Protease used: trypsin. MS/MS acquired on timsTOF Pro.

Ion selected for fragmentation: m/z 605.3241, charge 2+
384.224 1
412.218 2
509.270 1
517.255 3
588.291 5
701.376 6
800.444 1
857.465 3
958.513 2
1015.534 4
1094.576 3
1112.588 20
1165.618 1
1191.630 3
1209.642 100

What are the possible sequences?
PPGTGVIAGGPMR (near certain, 99%)

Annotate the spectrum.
[(412.218, "int(PGTGV)"), (509.270, "b6"), (517.255, "y5"), (588.291, "y6"), (701.376, "y7"), (800.444, "y8"), (857.465, "y9"), (958.513, "y10"), (1015.534, "y11"), (1094.576, "y12-H2O"), (1112.588, "y12"), (1209.642, "prec")]